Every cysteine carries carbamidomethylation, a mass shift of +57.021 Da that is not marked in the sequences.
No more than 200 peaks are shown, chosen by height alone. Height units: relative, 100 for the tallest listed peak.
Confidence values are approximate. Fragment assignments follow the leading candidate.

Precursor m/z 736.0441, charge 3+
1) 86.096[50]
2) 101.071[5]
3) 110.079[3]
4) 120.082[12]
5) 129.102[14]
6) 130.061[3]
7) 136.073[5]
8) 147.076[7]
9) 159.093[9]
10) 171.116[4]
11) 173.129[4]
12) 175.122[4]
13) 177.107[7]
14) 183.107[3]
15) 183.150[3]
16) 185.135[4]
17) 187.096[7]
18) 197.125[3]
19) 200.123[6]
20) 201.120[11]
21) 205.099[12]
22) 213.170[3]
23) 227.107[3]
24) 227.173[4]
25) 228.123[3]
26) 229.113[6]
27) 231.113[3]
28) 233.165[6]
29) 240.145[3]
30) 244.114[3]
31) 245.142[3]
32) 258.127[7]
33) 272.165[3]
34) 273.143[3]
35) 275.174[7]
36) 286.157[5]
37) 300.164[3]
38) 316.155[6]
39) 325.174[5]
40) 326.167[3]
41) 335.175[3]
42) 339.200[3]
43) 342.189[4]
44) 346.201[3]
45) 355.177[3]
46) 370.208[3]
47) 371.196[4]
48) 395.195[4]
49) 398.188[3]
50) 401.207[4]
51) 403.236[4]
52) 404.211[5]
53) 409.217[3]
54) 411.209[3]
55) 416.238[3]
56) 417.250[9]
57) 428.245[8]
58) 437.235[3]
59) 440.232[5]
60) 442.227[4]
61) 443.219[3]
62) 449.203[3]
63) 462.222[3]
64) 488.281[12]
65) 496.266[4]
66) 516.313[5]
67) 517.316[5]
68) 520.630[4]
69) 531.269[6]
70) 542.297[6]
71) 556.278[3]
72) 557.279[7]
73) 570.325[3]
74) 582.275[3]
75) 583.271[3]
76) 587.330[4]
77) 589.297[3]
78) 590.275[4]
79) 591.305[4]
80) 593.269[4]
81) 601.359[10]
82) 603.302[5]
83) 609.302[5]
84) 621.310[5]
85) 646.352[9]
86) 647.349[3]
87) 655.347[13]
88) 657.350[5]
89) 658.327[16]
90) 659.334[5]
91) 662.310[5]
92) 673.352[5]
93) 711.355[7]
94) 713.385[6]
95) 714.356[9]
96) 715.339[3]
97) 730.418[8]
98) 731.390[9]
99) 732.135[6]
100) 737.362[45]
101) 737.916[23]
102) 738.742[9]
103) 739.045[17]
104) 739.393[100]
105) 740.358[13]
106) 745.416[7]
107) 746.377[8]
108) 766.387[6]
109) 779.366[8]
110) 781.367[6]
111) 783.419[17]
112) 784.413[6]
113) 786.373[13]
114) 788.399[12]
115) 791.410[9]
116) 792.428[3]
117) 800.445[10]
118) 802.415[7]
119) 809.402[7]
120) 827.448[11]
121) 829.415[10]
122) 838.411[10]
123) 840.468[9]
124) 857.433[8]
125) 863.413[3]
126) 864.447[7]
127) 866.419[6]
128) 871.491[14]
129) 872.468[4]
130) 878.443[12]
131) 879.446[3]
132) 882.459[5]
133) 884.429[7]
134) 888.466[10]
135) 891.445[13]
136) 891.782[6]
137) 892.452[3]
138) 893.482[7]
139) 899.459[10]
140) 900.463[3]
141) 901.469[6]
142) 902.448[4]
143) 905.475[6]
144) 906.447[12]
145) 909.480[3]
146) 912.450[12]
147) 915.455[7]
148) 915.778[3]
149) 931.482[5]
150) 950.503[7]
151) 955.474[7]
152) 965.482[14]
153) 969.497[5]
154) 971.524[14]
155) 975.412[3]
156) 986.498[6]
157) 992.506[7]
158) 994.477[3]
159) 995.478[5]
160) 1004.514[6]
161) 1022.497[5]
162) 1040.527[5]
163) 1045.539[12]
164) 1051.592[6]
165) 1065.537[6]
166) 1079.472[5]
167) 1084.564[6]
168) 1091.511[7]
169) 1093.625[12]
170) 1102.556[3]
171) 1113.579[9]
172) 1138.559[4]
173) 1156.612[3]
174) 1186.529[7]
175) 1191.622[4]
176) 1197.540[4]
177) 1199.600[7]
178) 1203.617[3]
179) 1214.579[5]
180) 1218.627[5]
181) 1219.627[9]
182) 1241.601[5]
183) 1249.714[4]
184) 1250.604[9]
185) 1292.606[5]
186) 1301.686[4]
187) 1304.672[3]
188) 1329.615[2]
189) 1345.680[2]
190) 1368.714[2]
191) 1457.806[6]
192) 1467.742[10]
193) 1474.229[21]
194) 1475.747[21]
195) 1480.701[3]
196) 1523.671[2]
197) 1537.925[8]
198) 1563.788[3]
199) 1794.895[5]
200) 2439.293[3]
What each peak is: imm(L/I) at 86.096 | b(14) at 1475.747 | imm(F) at 120.082 | y(16)++ at 888.466 | y(6) at 731.390 | y(10)-H2O++ at 557.279 | b(15)++ at 802.415 | b(9) at 1004.514 | y(6)-H2O at 713.385 | y(14)++ at 766.387 | b(9)-H2O at 986.498 | b(6)-H2O at 657.350 | y(8) at 931.482 | y(5) at 603.302 | b(17)++ at 902.448 | b(2) at 227.173 | y(1) at 175.122 | y(3) at 403.236
Interpretation: ILM(+15.99)GPFNSKAEAEAKEAEVR (50%)
Measured neutral mass: 2205.110 Da

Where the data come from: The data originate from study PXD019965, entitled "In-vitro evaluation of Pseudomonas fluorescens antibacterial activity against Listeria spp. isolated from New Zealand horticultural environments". The specimen is from Pseudomonas fluorescens. Pseudomonas fluorescens isolates from an apple packhouse that inhibit Listeria on solid media were profiled by whole-cell lysate proteomics to compare secretion system proteins, especially the type VI secretion system, among strains. Four strains were analysed. Peptides were produced with trypsin as the protease. Measured on TripleTOF 6600.